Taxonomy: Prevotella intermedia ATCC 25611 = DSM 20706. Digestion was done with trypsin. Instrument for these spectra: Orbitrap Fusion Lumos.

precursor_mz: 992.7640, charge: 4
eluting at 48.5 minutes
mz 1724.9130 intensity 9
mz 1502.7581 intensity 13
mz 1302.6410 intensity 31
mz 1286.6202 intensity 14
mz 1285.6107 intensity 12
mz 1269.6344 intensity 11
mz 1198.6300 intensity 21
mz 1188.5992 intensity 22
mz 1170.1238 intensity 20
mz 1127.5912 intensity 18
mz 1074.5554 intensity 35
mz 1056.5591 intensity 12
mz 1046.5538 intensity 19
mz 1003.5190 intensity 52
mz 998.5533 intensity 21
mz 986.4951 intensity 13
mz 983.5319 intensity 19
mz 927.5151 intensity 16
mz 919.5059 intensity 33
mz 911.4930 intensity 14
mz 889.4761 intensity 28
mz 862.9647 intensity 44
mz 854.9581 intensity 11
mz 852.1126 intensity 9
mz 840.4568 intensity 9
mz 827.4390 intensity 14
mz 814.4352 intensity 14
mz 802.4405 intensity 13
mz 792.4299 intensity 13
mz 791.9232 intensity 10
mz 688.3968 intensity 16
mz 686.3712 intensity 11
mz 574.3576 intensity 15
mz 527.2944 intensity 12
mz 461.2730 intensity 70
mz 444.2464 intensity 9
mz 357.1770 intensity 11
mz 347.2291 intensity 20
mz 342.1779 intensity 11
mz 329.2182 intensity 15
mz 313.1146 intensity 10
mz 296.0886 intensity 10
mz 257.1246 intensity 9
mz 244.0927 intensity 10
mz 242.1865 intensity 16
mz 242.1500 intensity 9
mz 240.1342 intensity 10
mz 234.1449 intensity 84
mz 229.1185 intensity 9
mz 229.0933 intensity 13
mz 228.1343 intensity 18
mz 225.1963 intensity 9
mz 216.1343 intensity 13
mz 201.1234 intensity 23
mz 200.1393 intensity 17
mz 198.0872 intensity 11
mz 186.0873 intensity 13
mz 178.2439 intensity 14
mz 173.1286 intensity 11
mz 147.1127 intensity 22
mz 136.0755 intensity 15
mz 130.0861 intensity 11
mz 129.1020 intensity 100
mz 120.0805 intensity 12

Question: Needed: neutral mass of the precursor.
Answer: First m/z − 1.00728, then × 4: 3967.027 Da.

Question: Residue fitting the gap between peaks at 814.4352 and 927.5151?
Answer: The observed gap, 113.0799, agrees with the residue mass of leucine or isoleucine (L/I), 113.0841.

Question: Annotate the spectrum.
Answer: 129.1020 y1-H2O; 130.0861 y1-NH3; 147.1127 y1; 173.1286 SL-CO internal; 186.0873 AN internal; 200.1393 AK internal; 201.1234 SL internal; 216.1343 y2-H2O; 228.1343 LN internal; 229.0933 NN internal; 229.1185 LD internal; 234.1449 y2; 242.1500 QL internal; 242.1865 b2; 244.0927 DQ internal; 257.1246 ANA internal; 329.2182 b3; 342.1779 LNN internal; 347.2291 y3; 357.1770 DQL internal; 444.2464 y4-NH3; 461.2730 y4; 574.3576 y5; 686.3712 b6; 688.3968 y6; 791.9232 b15^2+; 792.4299 b15^2+ M+1; 802.4405 y7; 814.4352 b7; 827.4390 b16^2+; 862.9647 b17^2+; 889.4761 y8; 919.5059 b18^2+; 927.5151 b8; 983.5319 b19^2+; 986.4951 y9-NH3; 998.5533 b9; 1003.5190 y9; 1046.5538 b21-H2O^2+; 1074.5554 y10; 1127.5912 b10; 1188.5992 y11; 1198.6300 b11; 1285.6107 y12-NH3; 1286.6202 y12-NH3 M+1; 1302.6410 y12; 1502.7581 y14; 1724.9130 b17

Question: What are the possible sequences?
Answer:
1. IKSLEDQLAQ(deam)AKANAAALQGSLDQSLNNANSNNINISK 98%

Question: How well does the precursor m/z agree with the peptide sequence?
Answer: We calculate m/z 992.7634, so the error is +0.6 ppm.

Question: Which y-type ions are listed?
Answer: y1, y2, y3, y4, y5, y6, y7, y8, y9, y10, y11, y12 and y14.